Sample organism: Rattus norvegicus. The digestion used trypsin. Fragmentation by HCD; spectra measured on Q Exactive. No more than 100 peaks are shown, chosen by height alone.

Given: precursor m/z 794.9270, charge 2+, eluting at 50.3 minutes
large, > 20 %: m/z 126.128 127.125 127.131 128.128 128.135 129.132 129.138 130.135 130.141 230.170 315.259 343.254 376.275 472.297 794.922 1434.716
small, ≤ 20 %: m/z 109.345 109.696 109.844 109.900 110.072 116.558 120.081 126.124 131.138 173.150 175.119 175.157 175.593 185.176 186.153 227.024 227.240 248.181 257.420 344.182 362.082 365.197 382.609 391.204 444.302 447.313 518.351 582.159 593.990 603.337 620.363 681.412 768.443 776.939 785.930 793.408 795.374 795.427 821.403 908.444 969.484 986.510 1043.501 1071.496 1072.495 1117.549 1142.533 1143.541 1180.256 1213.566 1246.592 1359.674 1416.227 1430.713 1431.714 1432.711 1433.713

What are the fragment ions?
376.275 is y1+ | 447.313 is y2+ | 518.351 is y3+ | 681.412 is y4+ | 768.443 is y5+ | 986.510 is y6+ | 1117.549 is y7+ | 1246.592 is y8+ | 343.254 is b1+ | 472.297 is b2+ | 603.337 is b3+ | 821.403 is b4+ | 908.444 is b5+ | 1071.496 is b6+ | 1142.533 is b7+ | 1213.566 is b8+ | 969.484 is y6-NH3+ | 315.259 is a1+ | 444.302 is a2+ | 793.408 is a4+ | 1043.501 is a6+ | 794.922 is p++ | 230.170 is cleaved tag | 126.124 is reporter ion | 126.128 is reporter ion | 127.125 is reporter ion | 127.131 is reporter ion | 128.128 is reporter ion | 128.135 is reporter ion | 129.132 is reporter ion | 129.138 is reporter ion | 130.135 is reporter ion | 130.141 is reporter ion | 131.138 is reporter ion | 795.427 is p++ iso1 | 1072.495 is b6+ iso1 | 1143.541 is b7+ iso1

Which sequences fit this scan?
[TMT6plex]-IEMW[Dioxidation]SYAAK[TMT6plex]
Assignment confidence: fairly high, 90%
Could also be: none found

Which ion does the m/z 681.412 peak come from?
Assignment for m/z 681.412: y4+, i.e. the last 4 residues (YAAK), charge 1+.

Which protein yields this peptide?
Golgi apparatus protein 1 (Glg1, Q62638), residues 1108 to 1116.

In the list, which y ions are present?
y1, y2, y3, y4, y5, y6, y7 and y8.

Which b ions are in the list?
b1, b2, b3, b4, b5, b6, b7 and b8.